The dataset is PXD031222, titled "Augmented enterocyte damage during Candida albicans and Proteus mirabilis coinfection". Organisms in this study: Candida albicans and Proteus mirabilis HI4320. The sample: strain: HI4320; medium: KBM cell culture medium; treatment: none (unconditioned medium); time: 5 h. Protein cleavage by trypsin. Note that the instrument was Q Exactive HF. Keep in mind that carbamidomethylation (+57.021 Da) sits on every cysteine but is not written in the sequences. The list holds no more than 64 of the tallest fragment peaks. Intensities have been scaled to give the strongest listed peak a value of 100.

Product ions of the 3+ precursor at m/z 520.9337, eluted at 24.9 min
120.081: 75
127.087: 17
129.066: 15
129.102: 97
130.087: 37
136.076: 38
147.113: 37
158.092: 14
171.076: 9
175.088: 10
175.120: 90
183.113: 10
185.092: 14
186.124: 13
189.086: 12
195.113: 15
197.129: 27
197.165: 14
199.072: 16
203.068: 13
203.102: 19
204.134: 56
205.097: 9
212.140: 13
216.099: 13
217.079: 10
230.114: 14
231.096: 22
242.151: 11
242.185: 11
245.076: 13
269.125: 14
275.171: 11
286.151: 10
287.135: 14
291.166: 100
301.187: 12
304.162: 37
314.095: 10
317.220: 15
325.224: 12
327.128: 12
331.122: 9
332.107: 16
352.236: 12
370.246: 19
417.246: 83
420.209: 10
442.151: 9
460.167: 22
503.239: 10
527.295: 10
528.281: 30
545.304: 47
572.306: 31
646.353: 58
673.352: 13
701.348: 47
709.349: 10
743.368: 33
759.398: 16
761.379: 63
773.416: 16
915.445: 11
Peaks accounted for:
ion	m/z
y1	175.120
y2	304.162
y3	417.246
y4	545.304
y5	646.353
y6	761.379
b2	242.185
b3	370.246
b5	572.306
b6	701.348
b8	915.445
y1-NH3	158.092
y2-H2O	286.151
y2-NH3	287.135
y4-H2O	527.295
y4-NH3	528.281
y6-H2O	743.368
b3-H2O	352.236
a6	673.352
internal QSD	331.122
internal SDE	332.107
internal QSDE	460.167
Possible identities:
1) KIQSDEVDTQIER (confidence 0.99)
PTMs: none | Elemental formula: C64H109N19O26 | Theoretical neutral mass: 1559.7791 Da | Precursor mass error: +0.1 ppm | Explained intensity: 43% | From protein: Phosphoenolpyruvate-protein phosphotransferase (ptsI, B4EZR7) | Position in protein: 30-42 | Species: Proteus mirabilis | Order not shown by the fragments: K1-I2, S4-D5